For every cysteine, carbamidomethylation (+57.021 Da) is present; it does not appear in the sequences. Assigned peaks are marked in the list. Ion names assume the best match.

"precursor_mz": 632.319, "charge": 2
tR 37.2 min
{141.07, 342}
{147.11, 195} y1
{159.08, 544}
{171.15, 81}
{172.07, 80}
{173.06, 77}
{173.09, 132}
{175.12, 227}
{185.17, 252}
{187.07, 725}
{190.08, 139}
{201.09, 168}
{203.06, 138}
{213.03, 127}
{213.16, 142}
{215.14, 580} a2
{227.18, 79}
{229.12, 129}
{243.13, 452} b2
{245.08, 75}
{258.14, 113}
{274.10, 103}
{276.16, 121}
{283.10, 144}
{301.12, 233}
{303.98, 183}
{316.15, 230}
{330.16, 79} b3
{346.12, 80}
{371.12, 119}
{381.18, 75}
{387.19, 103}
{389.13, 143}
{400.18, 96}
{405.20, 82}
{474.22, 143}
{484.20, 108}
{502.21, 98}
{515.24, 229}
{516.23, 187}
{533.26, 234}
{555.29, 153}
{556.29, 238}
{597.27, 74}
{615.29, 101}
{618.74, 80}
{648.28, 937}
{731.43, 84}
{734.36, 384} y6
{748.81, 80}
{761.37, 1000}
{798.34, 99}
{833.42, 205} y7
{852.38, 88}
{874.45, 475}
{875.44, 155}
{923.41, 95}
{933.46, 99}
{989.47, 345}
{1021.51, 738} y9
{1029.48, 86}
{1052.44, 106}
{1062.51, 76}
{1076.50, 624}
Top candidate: LESTVSEEELK [very likely]; or LESTVSEELEK [long shot]
Formula: C53H90N12O23; Calculated monoisotopic mass: 1262.6242 Da; Explained intensity: 19%; Bond coverage: 5 of 10; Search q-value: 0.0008; Source protein: Protein piccolo (PCLO, F1N415); Position in protein: 1461-1471; Stretches of unproven order: L1-E2, S6-L10
Probable second peptide in the scan: GESDLLDQEEK (2+), giving b2 187.07, b3 274.10, y2 276.16, b4 389.13, b5 502.21, y4 533.26, b6 615.29, y5 648.28, y6 761.37, y7 874.45, y8 989.47, y9 1076.50

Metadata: Taxonomy: Bos taurus. Conditions of this sample: material: hypothalamic arcuate nucleus. Cleaved with trypsin. Which instrument and fragmentation? Q Exactive HF and HCD.